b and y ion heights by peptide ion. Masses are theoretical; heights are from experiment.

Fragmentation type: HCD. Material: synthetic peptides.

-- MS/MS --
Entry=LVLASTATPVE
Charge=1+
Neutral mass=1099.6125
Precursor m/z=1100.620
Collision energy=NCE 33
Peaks
148.060 ... 2 (y1+)
213.160 ... 87 (b2+)
247.129 ... 16 (y2+)
326.244 ... 75 (b3+)
344.182 ... 100 (y3+)
397.281 ... 46 (b4+)
445.229 ... 40 (y4+)
484.313 ... 7 (b5+)
585.361 ... 7 (b6+)
656.398 ... 5 (b7+)
757.445 ... 2 (b8+)

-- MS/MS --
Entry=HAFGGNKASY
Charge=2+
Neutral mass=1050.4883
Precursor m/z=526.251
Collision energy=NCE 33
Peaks
182.081 ... 19 (y1+)
209.103 ... 100 (b2+)
269.113 ... 24 (y2+)
348.669 ... 6 (y7++)
356.172 ... 11 (b3+)
356.680 ... 3 (b7++)
392.198 ... 26 (b8++)
413.193 ... 9 (b4+)
435.714 ... 17 (b9++)
468.245 ... 7 (y4+)
470.215 ... 9 (b5+)
582.288 ... 2 (y5+)
584.258 ... 19 (b6+)
639.310 ... 3 (y6+)
696.331 ... 13 (y7+)
712.353 ... 12 (b7+)
783.390 ... 5 (b8+)
843.400 ... 34 (y8+)
914.437 ... 17 (y9+)

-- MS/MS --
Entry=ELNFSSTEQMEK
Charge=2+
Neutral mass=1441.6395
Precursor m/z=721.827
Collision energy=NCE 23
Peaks
147.113 ... 10 (y1+)
243.134 ... 19 (b2+)
276.155 ... 9 (y2+)
357.177 ... 26 (b3+)
407.196 ... 11 (y3+)
504.245 ... 13 (b4+)
535.254 ... 10 (y4+)
543.742 ... 5 (y9++)
591.277 ... 6 (b5+)
600.764 ... 19 (y10++)
657.306 ... 3 (y11++)
664.297 ... 11 (y5+)
765.345 ... 18 (y6+)
852.377 ... 50 (y7+)
908.400 ... 1 (b8+)
939.409 ... 100 (y8+)
1036.458 ... 2 (b9+)
1086.477 ... 34 (y9+)
1167.499 ... 2 (b10+)
1200.520 ... 34 (y10+)
1296.541 ... 2 (b11+)

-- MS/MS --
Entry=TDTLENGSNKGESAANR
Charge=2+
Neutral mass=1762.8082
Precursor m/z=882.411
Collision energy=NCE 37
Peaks
175.119 ... 20 (y1+)
217.082 ... 67 (b2+)
289.162 ... 6 (y2+)
318.130 ... 81 (b3+)
360.199 ... 18 (y3+)
431.236 ... 16 (y4+)
518.268 ... 50 (y5+)
560.256 ... 9 (b5+)
602.787 ... 15 (y12++)
647.311 ... 17 (y6+)
667.308 ... 14 (y13++)
704.332 ... 100 (y7+)
723.850 ... 9 (y14++)
774.374 ... 8 (y15++)
832.427 ... 31 (y8+)
946.470 ... 31 (y9+)
1033.502 ... 23 (y10+)
1090.524 ... 60 (y11+)
1204.567 ... 84 (y12+)
1333.609 ... 45 (y13+)
1446.693 ... 10 (y14+)

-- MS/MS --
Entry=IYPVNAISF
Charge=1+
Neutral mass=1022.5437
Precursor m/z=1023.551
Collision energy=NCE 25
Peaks
277.155 ... 9 (b2+)
366.202 ... 2 (y3+)
374.207 ... 8 (b3+)
473.276 ... 6 (b4+)
551.282 ... 6 (y5+)
587.319 ... 6 (b5+)
658.356 ... 68 (b6+)
747.404 ... 100 (y7+)
771.440 ... 55 (b7+)
858.472 ... 12 (b8+)
910.467 ... 7 (y8+)

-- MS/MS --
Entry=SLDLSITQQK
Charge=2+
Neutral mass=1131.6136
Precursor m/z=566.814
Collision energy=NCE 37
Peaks
147.113 ... 6 (y1+)
201.123 ... 100 (b2+)
275.171 ... 21 (y2+)
316.150 ... 87 (b3+)
403.230 ... 11 (y3+)
429.234 ... 5 (b4+)
504.278 ... 53 (y4+)
516.266 ... 2 (b5+)
617.362 ... 19 (y5+)
704.394 ... 52 (y6+)
817.478 ... 17 (y7+)
932.505 ... 33 (y8+)

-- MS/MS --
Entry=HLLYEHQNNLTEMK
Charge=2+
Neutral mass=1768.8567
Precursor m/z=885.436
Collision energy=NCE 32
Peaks
147.113 ... 15 (y1+)
251.150 ... 100 (b2+)
278.153 ... 30 (y2+)
364.234 ... 26 (b3+)
407.196 ... 9 (y3+)
508.244 ... 17 (y4+)
518.254 ... 5 (b8++)
527.298 ... 8 (b4+)
557.769 ... 7 (y9++)
575.275 ... 37 (b9++)
621.328 ... 3 (y5+)
631.817 ... 15 (b10++)
656.340 ... 17 (b5+)
682.341 ... 7 (b11++)
703.822 ... 5 (y11++)
735.371 ... 6 (y6+)
746.863 ... 18 (b12++)
760.364 ... 10 (y12++)
793.399 ... 11 (b6+)
812.383 ... 3 (b13++)
816.906 ... 11 (y13++)
849.413 ... 14 (y7+)
921.458 ... 8 (b7+)
977.472 ... 12 (y8+)
1035.501 ... 4 (b8+)
1114.531 ... 26 (y9+)
1149.544 ... 10 (b9+)
1243.574 ... 16 (y10+)
1262.628 ... 10 (b10+)
1363.675 ... 2 (b11+)
1406.637 ... 25 (y11+)
1492.718 ... 9 (b12+)
1519.721 ... 40 (y12+)
1632.805 ... 6 (y13+)

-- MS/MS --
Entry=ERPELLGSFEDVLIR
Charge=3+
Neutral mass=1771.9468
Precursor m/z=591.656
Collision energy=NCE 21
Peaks
175.119 ... 21 (y1+)
286.151 ... 7 (b2+)
288.203 ... 29 (y2+)
308.195 ... 1 (y5++)
313.169 ... 4 (b5++)
369.711 ... 21 (b6++)
372.716 ... 8 (y6++)
398.222 ... 19 (b7++)
401.287 ... 42 (y3+)
441.738 ... 31 (b8++)
446.250 ... 38 (y7++)
489.766 ... 14 (y8++)
500.355 ... 21 (y4+)
512.246 ... 6 (b4+)
515.272 ... 12 (b9++)
518.277 ... 15 (y9++)
574.819 ... 8 (y10++)
579.793 ... 23 (b10++)
615.382 ... 84 (y5+)
625.330 ... 56 (b5+)
637.307 ... 26 (b11++)
686.841 ... 18 (b12++)
738.414 ... 50 (b6+)
743.383 ... 14 (b13++)
744.425 ... 100 (y6+)
795.436 ... 29 (b7+)
799.925 ... 4 (b14++)
882.468 ... 39 (b8+)
891.493 ... 36 (y7+)
978.525 ... 13 (y8+)
1029.536 ... 13 (b9+)
1035.547 ... 35 (y9+)
1148.631 ... 2 (y10+)
1158.579 ... 2 (b10+)
1273.606 ... 3 (b11+)